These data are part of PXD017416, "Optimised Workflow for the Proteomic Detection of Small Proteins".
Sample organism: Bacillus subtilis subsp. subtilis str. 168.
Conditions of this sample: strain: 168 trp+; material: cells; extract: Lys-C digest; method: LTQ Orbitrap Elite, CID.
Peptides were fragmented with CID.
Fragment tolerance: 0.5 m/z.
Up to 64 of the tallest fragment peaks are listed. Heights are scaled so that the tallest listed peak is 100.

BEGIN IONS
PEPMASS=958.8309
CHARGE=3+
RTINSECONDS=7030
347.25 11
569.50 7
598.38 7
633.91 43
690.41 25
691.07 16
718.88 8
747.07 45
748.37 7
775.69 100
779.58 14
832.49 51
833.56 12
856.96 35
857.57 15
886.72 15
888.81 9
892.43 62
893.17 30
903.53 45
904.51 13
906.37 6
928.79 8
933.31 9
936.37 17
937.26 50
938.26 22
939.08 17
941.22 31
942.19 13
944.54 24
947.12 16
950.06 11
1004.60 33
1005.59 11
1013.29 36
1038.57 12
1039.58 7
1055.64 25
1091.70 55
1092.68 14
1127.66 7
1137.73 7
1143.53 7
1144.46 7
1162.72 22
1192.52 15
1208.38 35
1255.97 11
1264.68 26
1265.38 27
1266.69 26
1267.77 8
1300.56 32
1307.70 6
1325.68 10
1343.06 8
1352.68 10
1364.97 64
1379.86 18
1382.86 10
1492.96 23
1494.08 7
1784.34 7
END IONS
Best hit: [+57.0215]-IISINPANKEEIIGYASTADQELAEK (prob. 65%)
Observed mass: 2873.471 Da
Fragment annotation: 347.25 is y3+; 832.49 is y7+; 903.53 is y8+; 1004.60 is y9+; 1091.70 is y10+; 1162.72 is y11+; 1325.68 is y12+; 1382.86 is y13+; 748.37 is y14++; 1352.68 is y25++; 598.38 is b5+; 1137.73 is b10+; 569.50 is b10++; 1266.69 is b11+; 633.91 is b11++; 1379.86 is b12+; 690.41 is b12++; 1492.96 is b13+; 747.07 is b13++; 775.69 is b14++; 856.96 is b15++; 892.43 is b16++; 936.37 is b17++; 1143.53 is b21++; 1208.38 is b22++; 1264.68 is b23++; 1300.56 is b24++; 1364.97 is b25++; 1307.70 is y12-H2O+; 1013.29 is b19-H2O++; 1255.97 is b23-H2O++; 833.56 is y7+ M+1; 904.51 is y8+ M+1; 1005.59 is y9+ M+1; 1092.68 is y10+ M+1; 1267.77 is b11+ M+1; 1494.08 is b13+ M+1